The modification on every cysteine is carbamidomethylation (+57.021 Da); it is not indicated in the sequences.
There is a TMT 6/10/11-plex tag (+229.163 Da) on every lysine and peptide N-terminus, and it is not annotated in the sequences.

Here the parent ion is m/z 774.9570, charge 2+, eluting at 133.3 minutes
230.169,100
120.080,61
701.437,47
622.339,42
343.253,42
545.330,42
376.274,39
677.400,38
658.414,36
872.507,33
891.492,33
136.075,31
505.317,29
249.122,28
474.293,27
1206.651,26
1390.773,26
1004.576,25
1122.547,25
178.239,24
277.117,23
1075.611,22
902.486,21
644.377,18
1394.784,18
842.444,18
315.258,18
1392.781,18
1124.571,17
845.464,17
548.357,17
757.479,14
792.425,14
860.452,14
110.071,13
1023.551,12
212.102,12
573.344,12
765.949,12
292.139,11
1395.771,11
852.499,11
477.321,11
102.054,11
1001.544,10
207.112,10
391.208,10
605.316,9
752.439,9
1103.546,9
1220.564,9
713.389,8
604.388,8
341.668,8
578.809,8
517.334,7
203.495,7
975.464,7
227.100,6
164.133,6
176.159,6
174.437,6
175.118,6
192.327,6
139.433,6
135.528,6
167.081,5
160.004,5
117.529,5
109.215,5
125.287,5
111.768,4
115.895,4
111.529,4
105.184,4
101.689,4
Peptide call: LMAIVDEATK
Assignment confidence: 0.99
Mods: only the fixed ones
Molecular formula: C63[13C]8H123N13[15N]2O20S
Calculated monoisotopic mass: 1547.8999 Da
Mass error: -0.3 ppm
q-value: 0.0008
Neutral mass: 1547.899 Da
Residues the ladder does not order: none
Matched peaks:
102.054	Imm-E
230.169	intact tag
315.258	a1
343.253	b1
376.274	y1
474.293	b2
477.321	y2
517.334	a3
545.330	b3
548.357	y3
658.414	b4
677.400	y4
757.479	b5
765.949	precursor-H2O 2+
792.425	y5
872.507	b6
891.492	y6
1001.544	b7
1004.576	y7
1075.611	y8
1206.651	y9

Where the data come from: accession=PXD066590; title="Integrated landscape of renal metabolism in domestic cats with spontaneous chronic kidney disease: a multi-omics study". Species sampled: Felis catus. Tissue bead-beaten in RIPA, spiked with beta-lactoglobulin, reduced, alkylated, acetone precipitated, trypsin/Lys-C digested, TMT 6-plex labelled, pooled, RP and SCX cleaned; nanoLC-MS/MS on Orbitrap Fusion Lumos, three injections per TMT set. Experimental condition: material: kidney cortex. The proteins were cleaved with trypsin. MS instrument: Orbitrap Fusion Lumos.